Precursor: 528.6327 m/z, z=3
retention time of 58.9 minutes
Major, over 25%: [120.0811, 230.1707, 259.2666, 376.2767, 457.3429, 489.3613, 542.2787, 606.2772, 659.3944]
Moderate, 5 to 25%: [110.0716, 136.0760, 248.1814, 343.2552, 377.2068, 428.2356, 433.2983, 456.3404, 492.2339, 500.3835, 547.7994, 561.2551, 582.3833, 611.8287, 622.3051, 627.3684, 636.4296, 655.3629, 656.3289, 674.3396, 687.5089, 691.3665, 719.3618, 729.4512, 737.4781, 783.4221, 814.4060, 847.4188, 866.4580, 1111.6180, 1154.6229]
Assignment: [TMT6plex]-M[Oxidation]DNIQTFIK[TMT6plex]
Probability correct: 99%
Modified residues: a TMT 6/10/11-plex tag on the N-terminus, oxidation on M1 and a TMT 6/10/11-plex tag on K9; Formula: C65[13C]8H120N14[15N]2O20S; Share of listed intensity explained: 51%; Backbone bonds with an ion: 8 of 8; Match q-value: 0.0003; Protein: Transcription-repair-coupling factor (mfd, P37474); Taxon: Bacillus subtilis; Residues whose order the peaks leave open: none
Peak annotations: 376.2767 [y1] | 230.1707 [tag ion] | 606.2772 [b3] | 489.3613 [y2] | 120.0811 [imm F] | 542.2787 [b3-64] | 737.4781 [y4] | 719.3618 [b4] | 636.4296 [y3] | 691.3665 [a4] | 655.3629 [b4-64] | 492.2339 [b2] | 428.2356 [b2-64] | 847.4188 [b5] | 783.4221 [b5-64] | 377.2068 [b1]

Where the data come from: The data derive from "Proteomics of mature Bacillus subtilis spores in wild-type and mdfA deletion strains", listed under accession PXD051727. Origin (species): Bacillus subtilis PY79. Sample conditions: strain: PY79; material: mature spores; extract: high pH reversed-phase peptide fraction; fraction: 5. Protease for the digest: trypsin. Run on Orbitrap Fusion.